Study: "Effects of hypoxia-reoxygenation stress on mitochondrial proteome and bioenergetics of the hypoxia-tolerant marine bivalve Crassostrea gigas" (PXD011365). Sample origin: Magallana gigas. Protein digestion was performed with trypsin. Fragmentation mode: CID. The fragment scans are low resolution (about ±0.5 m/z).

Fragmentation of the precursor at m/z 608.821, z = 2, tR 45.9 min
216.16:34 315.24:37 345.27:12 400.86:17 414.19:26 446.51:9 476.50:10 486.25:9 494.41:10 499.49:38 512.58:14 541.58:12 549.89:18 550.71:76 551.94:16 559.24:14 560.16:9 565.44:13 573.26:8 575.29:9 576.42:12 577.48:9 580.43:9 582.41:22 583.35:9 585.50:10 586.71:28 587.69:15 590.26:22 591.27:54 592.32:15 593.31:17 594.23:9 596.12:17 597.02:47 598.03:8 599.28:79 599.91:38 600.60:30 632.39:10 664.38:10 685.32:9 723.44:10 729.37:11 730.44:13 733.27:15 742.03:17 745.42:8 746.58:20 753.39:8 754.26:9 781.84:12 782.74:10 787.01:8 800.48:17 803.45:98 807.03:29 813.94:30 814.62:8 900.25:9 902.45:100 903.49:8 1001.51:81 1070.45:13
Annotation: 446.51 y4+ | 632.39 y5+ +W | 746.58 y6+ +N | 803.45 y7+ +G | 902.45 y8+ +V | 1001.51 y9+ +V | 565.44 y10++ +Q | 216.16 b2+ +SQ | 315.24 b3+ +V | 414.19 b4+ +V | 585.50 b6+ +GN | 1070.45 b10+ | 729.37 y6-NH3+ | 753.39 b7-H2O+ | 599.91 prec-H2O++ | 903.49 y8+ isotope
What it could be:
1. SQVVGNWEGLK 99%
Chemical formula: C54H85N15O17
Calculated mass: 1215.6248 Da
Intensity explained: 37%
Backbone bonds with an ion: 8 of 10
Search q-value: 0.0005
Residues the ladder does not order: E8-L10